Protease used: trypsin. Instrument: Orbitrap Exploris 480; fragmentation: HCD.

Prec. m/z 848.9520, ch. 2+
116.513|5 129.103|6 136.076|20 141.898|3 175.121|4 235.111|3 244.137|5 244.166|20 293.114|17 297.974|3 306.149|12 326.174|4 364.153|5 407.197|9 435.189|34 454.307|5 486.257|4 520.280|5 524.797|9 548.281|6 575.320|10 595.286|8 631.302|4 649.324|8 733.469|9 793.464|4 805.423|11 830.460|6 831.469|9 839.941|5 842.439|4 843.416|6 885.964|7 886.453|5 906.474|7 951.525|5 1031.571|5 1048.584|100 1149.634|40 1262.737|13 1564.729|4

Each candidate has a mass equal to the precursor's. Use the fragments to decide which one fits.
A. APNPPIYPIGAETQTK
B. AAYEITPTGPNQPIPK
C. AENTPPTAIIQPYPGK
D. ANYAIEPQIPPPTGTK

B. Count the b and y ions that match: 0 for A, 12 for B, 0 for C and 0 for D.

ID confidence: 0.99
Fragment matches:
y1-H2O	129.10
immonium Y	136.08
internal AY	235.11
y2	244.17
internal YE	293.11
b3	306.15
internal AYE	364.15
a4	407.20
b4	435.19
y4	454.31
a5	520.28
y10++	524.80
b5	548.28
y11++	575.32
internal PTGPNQ	595.29
b6	649.32
y7	793.46
prec-H2O++	839.94
y9	951.53
y10-NH3	1031.57
y10	1048.58
y11	1149.63
y12	1262.74